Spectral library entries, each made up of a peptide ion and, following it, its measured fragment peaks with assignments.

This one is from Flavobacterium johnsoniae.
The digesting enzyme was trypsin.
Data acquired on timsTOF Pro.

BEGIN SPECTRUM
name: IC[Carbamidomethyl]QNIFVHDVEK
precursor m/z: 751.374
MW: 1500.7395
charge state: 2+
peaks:
246.126 -> 17 (a2)
257.092 -> 15
274.121 -> 29 (b2)
289.091 -> 34
340.119 -> 14
352.165 -> 14
374.187 -> 13 (a3)
402.175 -> 43 (b3)
452.246 -> 10
481.189 -> 20
488.226 -> 32 (a4)
490.249 -> 58 (y4)
516.222 -> 98 (b4)
518.227 -> 14
555.252 -> 20
584.280 -> 20
586.299 -> 16
599.297 -> 22
601.320 -> 39
605.821 -> 34 (y10-H2O++)
608.260 -> 17
612.332 -> 17
623.340 -> 20
627.309 -> 205 (y5)
629.313 -> 35 (b5)
663.294 -> 13
664.330 -> 29
669.811 -> 12 (b11-NH3++)
696.836 -> 13
726.375 -> 89 (y6)
727.365 -> 29
742.398 -> 12
749.444 -> 22
777.384 -> 33
836.406 -> 14
873.450 -> 210 (y7)
907.366 -> 16
952.428 -> 10
953.481 -> 22
986.533 -> 70 (y8)
999.402 -> 15
1065.444 -> 11
1082.543 -> 57 (y9-H2O)
1100.576 -> 72 (y9)
1115.529 -> 11
1127.516 -> 30 (b9)
1199.609 -> 23
1210.636 -> 13 (y10-H2O)
1211.617 -> 190 (y10-NH3)
1226.557 -> 11
1227.619 -> 28
1228.631 -> 188 (y10)
1261.622 -> 26
1354.602 -> 45
1355.655 -> 13 (b11)
1367.702 -> 20
1371.640 -> 74 (y11-NH3)
1388.660 -> 251 (y11)
1401.654 -> 19
1468.730 -> 45
1484.722 -> 106
1501.742 -> 999 (precursor)
1504.741 -> 36
END SPECTRUM
Match confidence: near certain

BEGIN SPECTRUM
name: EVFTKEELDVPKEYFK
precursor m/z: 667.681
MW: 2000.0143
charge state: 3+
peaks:
249.123 -> 27
470.212 -> 27
477.258 -> 53
487.212 -> 41
497.770 -> 26
513.298 -> 50
515.322 -> 28
518.261 -> 53 (internal PKEY)
542.614 -> 27 (y13+++)
543.285 -> 40
560.317 -> 38
569.809 -> 29 (y9++)
571.286 -> 26
573.297 -> 31
586.290 -> 35 (y4)
592.980 -> 26
594.800 -> 25
605.323 -> 29 (b5)
615.312 -> 79
618.666 -> 34
621.339 -> 27
625.663 -> 50
635.309 -> 46 (b11-H2O++)
643.816 -> 26
662.347 -> 86
664.416 -> 29
665.324 -> 85 (internal PKEYF)
683.373 -> 34
697.368 -> 27 (y5-NH3)
714.376 -> 184 (y5)
716.355 -> 103 (b6-H2O)
762.905 -> 115 (y12++)
794.427 -> 55
811.433 -> 755 (y6)
815.408 -> 113
817.423 -> 34
830.426 -> 115
834.424 -> 26
845.405 -> 46 (b7-H2O)
863.405 -> 84 (b7)
878.951 -> 41
881.402 -> 26
910.471 -> 181
928.454 -> 41
936.520 -> 28
947.528 -> 32
962.468 -> 47
975.466 -> 163
1025.513 -> 81 (y8)
1075.487 -> 50
1091.523 -> 166 (b9)
1139.620 -> 97
1172.582 -> 60 (b10-H2O)
1322.357 -> 70
1397.712 -> 70 (b12-H2O)
1525.808 -> 113
1546.808 -> 84
1622.340 -> 29
1625.846 -> 105 (y13)
1772.919 -> 439 (y14)
1983.031 -> 906
2001.035 -> 999
2004.063 -> 155
2294.039 -> 38
END SPECTRUM
Match confidence: near certain